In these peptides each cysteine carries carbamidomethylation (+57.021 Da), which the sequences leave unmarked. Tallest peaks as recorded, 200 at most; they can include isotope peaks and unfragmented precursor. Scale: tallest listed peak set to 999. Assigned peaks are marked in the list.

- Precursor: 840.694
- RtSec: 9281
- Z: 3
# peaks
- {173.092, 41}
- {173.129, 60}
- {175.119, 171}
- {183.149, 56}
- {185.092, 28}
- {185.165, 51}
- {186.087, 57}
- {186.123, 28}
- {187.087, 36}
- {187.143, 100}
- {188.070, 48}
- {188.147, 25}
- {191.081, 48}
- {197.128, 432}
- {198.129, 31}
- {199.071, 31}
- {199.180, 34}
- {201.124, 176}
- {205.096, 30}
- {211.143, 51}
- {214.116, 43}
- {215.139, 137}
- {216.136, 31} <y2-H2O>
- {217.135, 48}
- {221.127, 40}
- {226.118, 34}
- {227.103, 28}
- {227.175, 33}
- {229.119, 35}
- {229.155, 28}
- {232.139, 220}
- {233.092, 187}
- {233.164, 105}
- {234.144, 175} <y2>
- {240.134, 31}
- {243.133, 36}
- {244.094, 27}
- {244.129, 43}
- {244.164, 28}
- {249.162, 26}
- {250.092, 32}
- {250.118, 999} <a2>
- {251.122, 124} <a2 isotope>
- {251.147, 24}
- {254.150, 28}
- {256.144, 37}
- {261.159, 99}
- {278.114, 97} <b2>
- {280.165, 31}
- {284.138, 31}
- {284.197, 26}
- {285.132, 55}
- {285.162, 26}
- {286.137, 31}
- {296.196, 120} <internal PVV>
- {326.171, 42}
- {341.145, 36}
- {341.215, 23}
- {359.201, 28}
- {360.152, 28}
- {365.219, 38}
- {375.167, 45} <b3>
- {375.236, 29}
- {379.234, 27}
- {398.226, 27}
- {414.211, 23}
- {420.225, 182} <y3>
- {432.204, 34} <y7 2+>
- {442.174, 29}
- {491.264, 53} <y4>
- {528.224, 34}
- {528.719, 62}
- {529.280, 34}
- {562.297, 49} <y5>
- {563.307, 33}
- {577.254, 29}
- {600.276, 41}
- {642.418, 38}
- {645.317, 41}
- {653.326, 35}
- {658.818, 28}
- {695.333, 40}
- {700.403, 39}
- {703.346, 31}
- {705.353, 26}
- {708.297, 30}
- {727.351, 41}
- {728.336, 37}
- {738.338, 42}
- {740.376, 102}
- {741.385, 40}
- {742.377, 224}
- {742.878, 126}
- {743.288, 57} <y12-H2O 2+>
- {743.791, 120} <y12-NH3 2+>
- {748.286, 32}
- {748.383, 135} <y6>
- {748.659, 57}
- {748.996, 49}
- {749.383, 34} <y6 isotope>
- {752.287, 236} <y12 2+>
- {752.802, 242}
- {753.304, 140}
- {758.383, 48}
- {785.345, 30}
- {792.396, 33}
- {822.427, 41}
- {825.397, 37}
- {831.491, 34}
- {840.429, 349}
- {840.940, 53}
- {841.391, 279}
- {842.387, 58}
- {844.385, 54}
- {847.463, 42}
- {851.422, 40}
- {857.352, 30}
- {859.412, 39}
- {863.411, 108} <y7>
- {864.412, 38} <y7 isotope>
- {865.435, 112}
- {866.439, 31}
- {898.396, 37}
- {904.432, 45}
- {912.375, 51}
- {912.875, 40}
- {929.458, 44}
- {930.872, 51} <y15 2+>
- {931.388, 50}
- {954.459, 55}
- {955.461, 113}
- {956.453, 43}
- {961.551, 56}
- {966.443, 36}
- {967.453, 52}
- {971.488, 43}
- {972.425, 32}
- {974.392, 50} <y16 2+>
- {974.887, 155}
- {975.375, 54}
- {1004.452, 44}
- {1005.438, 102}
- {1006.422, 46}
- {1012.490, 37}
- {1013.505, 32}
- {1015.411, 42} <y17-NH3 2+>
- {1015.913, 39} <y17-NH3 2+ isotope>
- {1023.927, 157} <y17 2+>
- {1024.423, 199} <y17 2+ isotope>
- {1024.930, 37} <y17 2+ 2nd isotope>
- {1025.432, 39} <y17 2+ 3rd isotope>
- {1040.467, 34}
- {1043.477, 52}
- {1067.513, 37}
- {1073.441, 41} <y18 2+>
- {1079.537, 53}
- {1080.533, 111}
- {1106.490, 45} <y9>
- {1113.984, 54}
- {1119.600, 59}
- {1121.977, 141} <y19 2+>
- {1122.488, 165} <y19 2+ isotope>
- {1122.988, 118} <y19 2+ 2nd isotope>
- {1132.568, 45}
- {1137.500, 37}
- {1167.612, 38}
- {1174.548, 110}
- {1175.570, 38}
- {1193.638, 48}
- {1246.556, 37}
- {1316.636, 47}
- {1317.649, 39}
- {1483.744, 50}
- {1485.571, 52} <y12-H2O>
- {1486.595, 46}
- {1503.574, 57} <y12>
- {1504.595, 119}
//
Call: NYPVVSIEDPFDQDDWAAWSK with a calcium ion in place of two protons (+37.947 Da); the site is not settled [0.90]
Observed mass: 2519.060 Da

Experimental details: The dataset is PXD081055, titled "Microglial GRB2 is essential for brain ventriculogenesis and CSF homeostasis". The origin of the sample is Mus musculus. The sample: material: whole brain; genotype: wild type (Grb2 fl/fl control). The digestion used trypsin. The mass spectrometer used was Q Exactive Plus, with HCD as the fragmentation method.